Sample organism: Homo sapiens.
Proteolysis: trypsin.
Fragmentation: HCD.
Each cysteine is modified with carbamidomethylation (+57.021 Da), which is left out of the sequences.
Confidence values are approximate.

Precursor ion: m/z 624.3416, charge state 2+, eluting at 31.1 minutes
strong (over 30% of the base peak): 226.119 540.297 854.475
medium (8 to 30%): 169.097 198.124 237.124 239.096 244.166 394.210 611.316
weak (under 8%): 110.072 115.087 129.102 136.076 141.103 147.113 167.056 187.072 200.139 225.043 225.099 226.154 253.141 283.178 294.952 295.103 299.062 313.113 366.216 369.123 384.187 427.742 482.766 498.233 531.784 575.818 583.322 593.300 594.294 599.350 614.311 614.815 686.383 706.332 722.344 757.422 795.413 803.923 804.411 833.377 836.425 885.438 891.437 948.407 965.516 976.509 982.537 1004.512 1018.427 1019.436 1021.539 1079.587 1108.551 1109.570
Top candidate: PAPQPASGANIPK (confidence 99%)
PTMs: none | Formula: C55H90N16O17 | Calculated monoisotopic mass: 1246.6670 Da | Error: +1.3 ppm | Share of listed intensity explained: 74% | Protein match: Triacylglycerol hydrolase DDHD2 (DDHD2, O94830) | Protein positions: 453-465 | Organism: Homo sapiens | Measured neutral mass: 1246.669 Da | Order taken from the database: G8-N10
Annotation: y1-H2O (129.102), a2 (141.103), y1 (147.113), b2 (169.097), int(PQ-CO) (198.124), int(PQ) (226.119), y2-H2O (226.154), y2 (244.166), a4 (366.216), int(QPAS) (384.187), b4 (394.210), y9++ (427.742), y10-H2O++ (482.766), int(PASGAN) (498.233), y11-NH3++ (531.784), y11++ (540.297), y12++ (575.818), y6 (599.350), y7 (686.383), y8 (757.422), y9 (854.475), b10 (891.437), y10-NH3 (965.516), y10 (982.537), b11 (1004.512), y11 (1079.587)